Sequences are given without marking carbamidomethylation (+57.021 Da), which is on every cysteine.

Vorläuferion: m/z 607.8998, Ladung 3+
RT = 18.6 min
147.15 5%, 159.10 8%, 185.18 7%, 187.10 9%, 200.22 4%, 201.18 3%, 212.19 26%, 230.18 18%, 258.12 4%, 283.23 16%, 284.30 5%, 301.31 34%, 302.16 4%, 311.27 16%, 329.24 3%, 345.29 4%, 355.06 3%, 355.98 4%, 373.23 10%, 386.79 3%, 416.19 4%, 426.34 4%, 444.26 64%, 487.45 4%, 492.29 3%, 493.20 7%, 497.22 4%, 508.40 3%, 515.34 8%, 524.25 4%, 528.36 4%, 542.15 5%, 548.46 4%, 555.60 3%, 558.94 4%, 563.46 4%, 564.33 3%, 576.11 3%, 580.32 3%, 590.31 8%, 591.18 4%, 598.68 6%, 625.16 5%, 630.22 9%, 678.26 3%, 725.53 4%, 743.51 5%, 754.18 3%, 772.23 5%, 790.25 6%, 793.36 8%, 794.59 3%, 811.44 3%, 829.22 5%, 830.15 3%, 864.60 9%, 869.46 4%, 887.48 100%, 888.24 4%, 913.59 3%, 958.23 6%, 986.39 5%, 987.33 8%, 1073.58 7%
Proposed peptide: EHCDTEGEADDFDPGK (prob. 99%)
Mods: only the fixed ones
Formula: C73H104N20O33S
Theoretical neutral mass: 1820.6795 Da
Precursor mass error: -1.1 ppm
Share of listed intensity explained: 26%
Bonds covered: 11 of 15
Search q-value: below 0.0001
From protein: Bromodomain-containing protein 9 (BRD9, Q9H8M2)
Location: 99-114
Organism: Homo sapiens
Observed mass: 1820.678 Da
Order not shown by the fragments: E1-D4, P14-G15
Explained peaks:
- y1, 147.15
- y3, 301.31
- y4, 416.19
- y5, 563.46
- y6, 678.26
- y7, 793.36
- y8, 864.60
- y9 2+, 497.22
- y11 2+, 590.31
- b4, 542.15
- b6, 772.23
- b8, 958.23
- b9 2+, 515.34
- b11 2+, 630.22
- y2-NH3, 187.10
- y3-H2O, 283.23
- b4-H2O, 524.25

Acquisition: Species in the dataset: Homo sapiens and Human coronavirus OC43. Sample details: strain: HEK293; material: cells. Peptides were produced with trypsin as the protease. MS instrument: Orbitrap Fusion Lumos | fragmentation: HCD. Fragment m/z values are accurate only to about 0.5.